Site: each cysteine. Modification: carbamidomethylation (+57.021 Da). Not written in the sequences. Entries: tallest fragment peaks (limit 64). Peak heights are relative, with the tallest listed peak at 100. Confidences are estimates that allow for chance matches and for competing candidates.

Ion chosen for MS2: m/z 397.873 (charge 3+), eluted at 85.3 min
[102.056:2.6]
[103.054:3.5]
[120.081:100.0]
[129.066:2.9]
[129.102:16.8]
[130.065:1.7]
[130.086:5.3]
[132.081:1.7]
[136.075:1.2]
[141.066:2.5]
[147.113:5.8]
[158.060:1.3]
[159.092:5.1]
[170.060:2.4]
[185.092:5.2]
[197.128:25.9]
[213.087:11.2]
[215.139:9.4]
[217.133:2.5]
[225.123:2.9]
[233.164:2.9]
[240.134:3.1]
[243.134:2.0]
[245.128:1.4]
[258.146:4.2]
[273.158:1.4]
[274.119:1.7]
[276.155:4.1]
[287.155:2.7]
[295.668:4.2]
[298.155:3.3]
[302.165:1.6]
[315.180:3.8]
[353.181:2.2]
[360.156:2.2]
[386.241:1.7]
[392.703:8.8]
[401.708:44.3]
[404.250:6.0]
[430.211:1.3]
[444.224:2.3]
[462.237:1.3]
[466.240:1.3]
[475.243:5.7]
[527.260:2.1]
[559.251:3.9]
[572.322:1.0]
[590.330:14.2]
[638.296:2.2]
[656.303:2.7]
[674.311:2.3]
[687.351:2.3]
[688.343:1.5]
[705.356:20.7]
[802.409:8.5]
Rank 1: ELFPDWKEK
Assignment confidence: 99%
Next best: none found
Neutral mass: 1190.597 Da
Peak labels: 147.113 [y1]; 276.155 [y2]; 404.250 [y3]; 590.330 [y4]; 295.668 [y4++]; 705.356 [y5]; 353.181 [y5++]; 802.409 [y6]; 401.708 [y6++]; 475.243 [y7++]; 243.134 [b2]; 129.102 [y1-H2O]; 130.086 [y1-NH3]; 258.146 [y2-H2O]; 386.241 [y3-H2O]; 572.322 [y4-H2O]; 287.155 [y4-NH3++]; 687.351 [y5-H2O]; 392.703 [y6-H2O++]; 466.240 [y7-H2O++]; 225.123 [b2-H2O]; 102.056 [a1]; 215.139 [a2]; 185.092 [internal-PD-CO]; 213.087 [internal-PD]; 217.133 [internal-FP-CO]; 245.128 [internal-FP]; 315.180 [internal-WK]; 360.156 [internal-FPD]; 430.211 [internal-DWK]; 444.224 [internal-WKE]; 527.260 [internal-PDWK]; 559.251 [internal-DWKE]; 656.303 [internal-PDWKE]; 120.081 [F immonium]; 159.092 [W immonium]

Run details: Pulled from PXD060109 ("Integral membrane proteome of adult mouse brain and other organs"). The origin of the sample is Mus musculus. Experimental condition: genotype: wild type; material: kidney; extract: integral membrane fraction (carbonate-extracted); time: adult. The digest was prepared with trypsin.